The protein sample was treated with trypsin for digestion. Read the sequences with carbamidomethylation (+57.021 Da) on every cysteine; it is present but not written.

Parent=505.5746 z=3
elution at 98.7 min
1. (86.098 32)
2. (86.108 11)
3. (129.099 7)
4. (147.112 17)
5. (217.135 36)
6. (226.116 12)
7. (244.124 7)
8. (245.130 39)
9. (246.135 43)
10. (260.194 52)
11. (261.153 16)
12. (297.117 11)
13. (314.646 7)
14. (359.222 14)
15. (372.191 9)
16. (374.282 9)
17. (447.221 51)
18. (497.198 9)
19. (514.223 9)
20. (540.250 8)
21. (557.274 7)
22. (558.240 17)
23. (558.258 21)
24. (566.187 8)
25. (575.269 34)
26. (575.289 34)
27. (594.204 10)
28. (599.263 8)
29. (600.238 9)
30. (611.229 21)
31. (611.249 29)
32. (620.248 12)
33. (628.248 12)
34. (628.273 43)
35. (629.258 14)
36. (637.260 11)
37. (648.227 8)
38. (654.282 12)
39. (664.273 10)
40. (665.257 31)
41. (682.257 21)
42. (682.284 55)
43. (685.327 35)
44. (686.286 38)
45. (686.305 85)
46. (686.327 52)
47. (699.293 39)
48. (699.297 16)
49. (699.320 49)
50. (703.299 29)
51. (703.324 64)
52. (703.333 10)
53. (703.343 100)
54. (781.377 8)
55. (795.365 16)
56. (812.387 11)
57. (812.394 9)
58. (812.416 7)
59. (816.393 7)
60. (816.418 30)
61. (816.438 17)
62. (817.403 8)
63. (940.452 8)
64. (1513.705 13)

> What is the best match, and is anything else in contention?
VGNENNAIQQGENK
Estimated probability: 99%

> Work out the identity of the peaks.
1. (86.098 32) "immonium L/I"
2. (86.108 11) "?"
3. (129.099 7) "?"
4. (147.112 17) "y1"
5. (217.135 36) "?"
6. (226.116 12) "?"
7. (244.124 7) "?"
8. (245.130 39) "?"
9. (246.135 43) "?"
10. (260.194 52) "?"
11. (261.153 16) "y2"
12. (297.117 11) "?"
13. (314.646 7) "?"
14. (359.222 14) "?"
15. (372.191 9) "y3-H2O"
16. (374.282 9) "?"
17. (447.221 51) "y4"
18. (497.198 9) "b5-NH3"
19. (514.223 9) "b5"
20. (540.250 8) "?"
21. (557.274 7) "y5-H2O"
22. (558.240 17) "?"
23. (558.258 21) "y5-NH3"
24. (566.187 8) "?"
25. (575.269 34) "y5"
26. (575.289 34) "?"
27. (594.204 10) "?"
28. (599.263 8) "?"
29. (600.238 9) "?"
30. (611.229 21) "?"
31. (611.249 29) "b6-NH3"
32. (620.248 12) "?"
33. (628.248 12) "?"
34. (628.273 43) "b6"
35. (629.258 14) "?"
36. (637.260 11) "?"
37. (648.227 8) "?"
38. (654.282 12) "?"
39. (664.273 10) "?"
40. (665.257 31) "?"
41. (682.257 21) "?"
42. (682.284 55) "b7-NH3"
43. (685.327 35) "y6-H2O"
44. (686.286 38) "?"
45. (686.305 85) "y6-NH3"
46. (686.327 52) "?"
47. (699.293 39) "?"
48. (699.297 16) "b7"
49. (699.320 49) "y13-H2O²⁺"
50. (703.299 29) "?"
51. (703.324 64) "?"
52. (703.333 10) "y6"
53. (703.343 100) "?"
54. (781.377 8) "?"
55. (795.365 16) "b8-NH3"
56. (812.387 11) "b8"
57. (812.394 9) "?"
58. (812.416 7) "?"
59. (816.393 7) "?"
60. (816.418 30) "y7"
61. (816.438 17) "?"
62. (817.403 8) "?"
63. (940.452 8) "b9"
64. (1513.705 13) "?"

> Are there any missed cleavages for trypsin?
Zero.

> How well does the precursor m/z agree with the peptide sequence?
Since the calculated m/z is 505.5780, the error works out to -6.7 ppm.

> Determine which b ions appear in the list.
b5, b6, b7, b8 and b9.